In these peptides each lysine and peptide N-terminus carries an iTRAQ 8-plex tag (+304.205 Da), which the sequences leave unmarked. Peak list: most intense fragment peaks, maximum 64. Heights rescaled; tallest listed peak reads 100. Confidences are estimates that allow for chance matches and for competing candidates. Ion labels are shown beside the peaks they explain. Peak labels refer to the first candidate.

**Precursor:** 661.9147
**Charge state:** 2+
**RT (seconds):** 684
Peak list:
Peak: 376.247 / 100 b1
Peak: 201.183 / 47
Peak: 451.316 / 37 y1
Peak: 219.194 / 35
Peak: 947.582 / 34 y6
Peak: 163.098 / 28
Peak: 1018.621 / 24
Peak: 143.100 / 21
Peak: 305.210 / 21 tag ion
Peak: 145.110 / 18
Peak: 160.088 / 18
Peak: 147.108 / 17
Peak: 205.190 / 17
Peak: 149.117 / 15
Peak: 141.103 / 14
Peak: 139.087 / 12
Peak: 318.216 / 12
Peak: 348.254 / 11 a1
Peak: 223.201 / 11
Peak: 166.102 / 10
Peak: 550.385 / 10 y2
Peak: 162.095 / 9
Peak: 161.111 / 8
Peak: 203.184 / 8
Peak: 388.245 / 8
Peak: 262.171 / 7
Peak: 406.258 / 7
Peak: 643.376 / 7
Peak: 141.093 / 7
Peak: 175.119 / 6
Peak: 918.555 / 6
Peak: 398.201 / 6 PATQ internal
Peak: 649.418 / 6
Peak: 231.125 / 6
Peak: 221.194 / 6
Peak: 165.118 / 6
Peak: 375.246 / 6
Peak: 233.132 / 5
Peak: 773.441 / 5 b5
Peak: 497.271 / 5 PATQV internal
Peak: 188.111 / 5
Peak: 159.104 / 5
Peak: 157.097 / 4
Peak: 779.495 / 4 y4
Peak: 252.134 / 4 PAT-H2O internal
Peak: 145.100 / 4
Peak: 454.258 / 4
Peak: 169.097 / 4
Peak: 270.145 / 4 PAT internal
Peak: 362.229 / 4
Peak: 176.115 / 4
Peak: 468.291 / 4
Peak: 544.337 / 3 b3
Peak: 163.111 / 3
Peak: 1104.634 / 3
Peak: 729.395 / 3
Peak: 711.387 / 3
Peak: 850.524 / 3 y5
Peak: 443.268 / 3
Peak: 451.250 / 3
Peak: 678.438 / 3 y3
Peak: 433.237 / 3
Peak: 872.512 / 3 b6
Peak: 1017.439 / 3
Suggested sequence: APATQVK, 99%
Modified residues: only the fixed ones | Calculated mass: 1321.8179 Da | Error: -2.3 ppm | Bond coverage: 6 of 6 | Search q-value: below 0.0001 | Protein's organism: Acanthochromis polyacanthus | Measured neutral mass: 1321.815 Da

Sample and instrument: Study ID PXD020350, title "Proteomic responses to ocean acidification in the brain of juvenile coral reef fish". Sample from Acanthochromis polyacanthus. Recorded for this sample: material: whole brain; time: juvenile, 5 weeks old; extract: protein, tryptic peptides, SCX fractionated; mixed channels: control and elevated CO2 (short-term, long-term, inter-generational) for sensitive and tolerant parental phenotypes. The proteins had been digested by trypsin. Analysis was carried out on Q Exactive HF.